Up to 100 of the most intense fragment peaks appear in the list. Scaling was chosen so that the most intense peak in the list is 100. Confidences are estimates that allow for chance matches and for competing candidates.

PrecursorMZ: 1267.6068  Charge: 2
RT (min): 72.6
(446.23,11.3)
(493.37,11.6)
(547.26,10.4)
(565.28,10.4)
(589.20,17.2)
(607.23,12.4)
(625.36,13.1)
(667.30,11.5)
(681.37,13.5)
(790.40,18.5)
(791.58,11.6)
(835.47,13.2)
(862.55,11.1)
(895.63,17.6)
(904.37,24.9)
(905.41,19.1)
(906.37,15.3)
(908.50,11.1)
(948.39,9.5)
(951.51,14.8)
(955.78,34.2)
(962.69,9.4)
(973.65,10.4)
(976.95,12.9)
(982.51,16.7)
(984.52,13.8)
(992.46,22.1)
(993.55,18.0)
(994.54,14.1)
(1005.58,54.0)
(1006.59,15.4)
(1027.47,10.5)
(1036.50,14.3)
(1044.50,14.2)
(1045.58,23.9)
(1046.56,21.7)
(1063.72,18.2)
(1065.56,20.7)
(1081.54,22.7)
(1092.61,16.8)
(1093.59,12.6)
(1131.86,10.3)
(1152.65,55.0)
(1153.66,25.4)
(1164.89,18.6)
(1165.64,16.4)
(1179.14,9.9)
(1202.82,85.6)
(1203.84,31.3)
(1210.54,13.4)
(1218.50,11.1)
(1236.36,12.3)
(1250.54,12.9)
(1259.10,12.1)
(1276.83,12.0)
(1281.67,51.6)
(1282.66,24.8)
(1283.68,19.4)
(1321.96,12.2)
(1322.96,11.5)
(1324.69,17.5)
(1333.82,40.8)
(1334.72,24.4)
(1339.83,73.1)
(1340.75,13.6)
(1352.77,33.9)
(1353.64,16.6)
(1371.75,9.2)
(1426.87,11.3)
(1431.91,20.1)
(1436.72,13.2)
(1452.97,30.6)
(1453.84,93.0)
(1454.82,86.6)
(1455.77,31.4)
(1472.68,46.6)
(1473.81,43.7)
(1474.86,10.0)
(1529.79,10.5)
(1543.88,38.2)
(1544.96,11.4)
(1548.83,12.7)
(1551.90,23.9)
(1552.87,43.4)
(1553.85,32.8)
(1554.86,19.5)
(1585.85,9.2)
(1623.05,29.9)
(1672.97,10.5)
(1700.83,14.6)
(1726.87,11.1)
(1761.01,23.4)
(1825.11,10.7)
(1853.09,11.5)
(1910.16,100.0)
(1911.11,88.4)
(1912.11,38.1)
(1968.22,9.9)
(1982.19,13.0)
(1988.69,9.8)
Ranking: {"DSTYSAPLFVTAEFTNNETGEIK": "99%"}
Formula: C112H168N26O41
Share of listed intensity explained: 39%
Backbone bonds with an ion: 11 of 22
Order not fixed by the main ion series: D1-A6, P7-L8, T15-N16, N17-E18, G20-K23
Peak identities:
m/z 1910.16: y_17
m/z 1453.84: y_13
m/z 1911.11: y_17 iso1
m/z 1454.82: y_13 iso1
m/z 1152.65: y_10
m/z 1005.58: y_9
m/z 1281.67: y_11
m/z 1552.87: y_14
m/z 955.78: y_17^2
m/z 1352.77: y_12
m/z 1553.85: y_14 iso1
m/z 1153.66: y_10 iso1
m/z 1282.66: y_11 iso1
m/z 1081.54: b_10
m/z 790.40: y_7
m/z 982.51: b_9
m/z 1353.64: y_12 iso1
m/z 1006.59: y_9 iso1
m/z 1436.72: y_13-17
m/z 835.47: b_8
m/z 625.36: b_6
m/z 791.58: y_7 iso1
m/z 446.23: y_4
m/z 1726.87: b_16-18
m/z 1529.79: b_14
m/z 547.26: y_5

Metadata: organism=Cutibacterium granulosum DSM 20700. The peptides result from digestion with trypsin. Setup: Orbitrap Fusion Lumos, CID. MS2 resolution: low (0.5 m/z tolerance).